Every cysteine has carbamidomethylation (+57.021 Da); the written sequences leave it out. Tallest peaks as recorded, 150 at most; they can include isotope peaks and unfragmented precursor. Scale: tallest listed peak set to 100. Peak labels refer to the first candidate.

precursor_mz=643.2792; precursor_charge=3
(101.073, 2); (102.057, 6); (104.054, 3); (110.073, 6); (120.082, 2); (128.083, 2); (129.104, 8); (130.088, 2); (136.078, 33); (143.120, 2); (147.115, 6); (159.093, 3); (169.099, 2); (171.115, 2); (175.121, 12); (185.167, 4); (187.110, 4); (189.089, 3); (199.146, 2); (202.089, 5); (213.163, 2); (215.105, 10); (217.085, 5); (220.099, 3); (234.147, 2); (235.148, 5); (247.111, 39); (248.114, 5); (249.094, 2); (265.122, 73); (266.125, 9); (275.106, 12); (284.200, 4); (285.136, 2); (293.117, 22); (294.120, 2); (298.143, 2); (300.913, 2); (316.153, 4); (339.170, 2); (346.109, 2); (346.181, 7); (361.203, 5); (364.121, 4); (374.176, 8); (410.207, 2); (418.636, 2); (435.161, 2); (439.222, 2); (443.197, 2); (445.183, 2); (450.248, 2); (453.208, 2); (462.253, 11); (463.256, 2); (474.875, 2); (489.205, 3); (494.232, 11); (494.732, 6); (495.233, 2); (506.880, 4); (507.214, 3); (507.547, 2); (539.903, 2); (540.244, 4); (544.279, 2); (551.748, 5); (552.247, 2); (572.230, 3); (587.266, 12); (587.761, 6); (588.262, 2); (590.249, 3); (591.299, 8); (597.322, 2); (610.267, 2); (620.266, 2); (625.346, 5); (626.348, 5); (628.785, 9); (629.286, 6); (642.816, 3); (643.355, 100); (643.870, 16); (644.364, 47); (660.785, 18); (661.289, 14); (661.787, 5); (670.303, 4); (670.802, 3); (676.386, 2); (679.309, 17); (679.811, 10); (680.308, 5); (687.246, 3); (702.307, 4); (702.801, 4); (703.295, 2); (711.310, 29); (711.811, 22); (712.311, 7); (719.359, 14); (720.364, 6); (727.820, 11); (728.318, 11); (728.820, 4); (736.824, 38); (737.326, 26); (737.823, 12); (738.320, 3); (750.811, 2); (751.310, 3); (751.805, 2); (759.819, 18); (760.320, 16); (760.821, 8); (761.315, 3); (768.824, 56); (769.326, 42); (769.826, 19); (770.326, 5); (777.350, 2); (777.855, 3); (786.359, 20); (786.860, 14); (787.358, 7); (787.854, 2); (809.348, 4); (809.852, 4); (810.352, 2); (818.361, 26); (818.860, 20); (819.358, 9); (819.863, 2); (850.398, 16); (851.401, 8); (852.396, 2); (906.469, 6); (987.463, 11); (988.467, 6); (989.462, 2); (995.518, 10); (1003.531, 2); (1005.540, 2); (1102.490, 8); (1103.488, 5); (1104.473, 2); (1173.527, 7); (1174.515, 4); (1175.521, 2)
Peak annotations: 175.12 (y1 +R) | 361.20 (y2 +W) | 462.25 (y3 +T) | 591.30 (y4 +E) | 719.36 (y5 +Q) | 850.40 (y6 +M) | 987.46 (y7 +H) | 494.23 (y7²⁺) | 1102.49 (y8 +D) | 551.75 (y8²⁺) | 1173.53 (y9 +A) | 587.27 (y9²⁺) | 660.79 (y10²⁺ +M[Oxidation]) | 711.31 (y11²⁺ +T) | 768.82 (y12²⁺ +D) | 818.36 (y13²⁺ +V) | 293.12 (b2 +EY) | 628.79 (y10-CH4SO²⁺) | 679.31 (y11-CH4SO²⁺) | 702.31 (y11-H2O²⁺) | 736.82 (y12-CH4SO²⁺) | 759.82 (y12-H2O²⁺) | 786.36 (y13-CH4SO²⁺) | 809.35 (y13-H2O²⁺) | 275.11 (b2-H2O) | 374.18 (b3-H2O) | 489.21 (b4-H2O) | 590.25 (b5-H2O) | 102.06 (a1) | 265.12 (a2) | 187.11 (VD-CO internal) | 189.09 (DT-CO internal) | 215.11 (VD internal) | 217.09 (DT internal) | 249.09 (TM[Oxidation] internal) | 298.14 (VDT-H2O internal) | 316.15 (VDT internal) | 346.11 (DTM[Oxidation]-H2O internal) | 364.12 (DTM[Oxidation] internal) | 435.16 (DTM[Oxidation]A internal) | 101.07 (imm. Q) | 104.05 (imm. M) | 110.07 (imm. H) | 136.08 (imm. Y) | 159.09 (imm. W) | 266.13 (a2 iso1) | 294.12 (b2 iso1) | 463.26 (y3 iso1) | 494.73 (y7²⁺ iso1) | 495.23 (y7²⁺ iso2) | 552.25 (y8²⁺ iso1) | 629.29 (y10-CH4SO²⁺ iso1) | 661.29 (y10²⁺ iso1) | 661.79 (y10²⁺ iso2) | 679.81 (y11-CH4SO²⁺ iso1) | 680.31 (y11-CH4SO²⁺ iso2) | 711.81 (y11²⁺ iso1) | 712.31 (y11²⁺ iso2) | 720.36 (y5 iso1) | 737.33 (y12-CH4SO²⁺ iso1) | 737.82 (y12-CH4SO²⁺ iso2) | 738.32 (y12-CH4SO²⁺ iso3) | 760.32 (y12-H2O²⁺ iso1) | 760.82 (y12-H2O²⁺ iso2) | 769.33 (y12²⁺ iso1) | 769.83 (y12²⁺ iso2) | 770.33 (y12²⁺ iso3) | 786.86 (y13-CH4SO²⁺ iso1) | 787.36 (y13-CH4SO²⁺ iso2) | 787.85 (y13-CH4SO²⁺ iso3) | 809.85 (y13-H2O²⁺ iso1) | 810.35 (y13-H2O²⁺ iso2) | 818.86 (y13²⁺ iso1) | 819.36 (y13²⁺ iso2) | 819.86 (y13²⁺ iso3) | 851.40 (y6 iso1) | 988.47 (y7 iso1) | 989.46 (y7 iso2) | 1103.49 (y8 iso1)
Top hit: EYVDTM[Oxidation]ADHMQETWR
Probability: 0.99
Alternative assignments: none
Modified residues: oxidation on M6
Calculated monoisotopic mass: 1926.7876 Da
Protein's organism: Carnobacterium maltaromaticum
Order not fixed by the main ion series: E1-Y2

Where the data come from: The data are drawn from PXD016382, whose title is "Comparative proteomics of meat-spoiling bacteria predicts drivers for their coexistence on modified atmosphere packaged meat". Enzyme: trypsin. MS/MS on Q Exactive HF-X, fragmentation by HCD.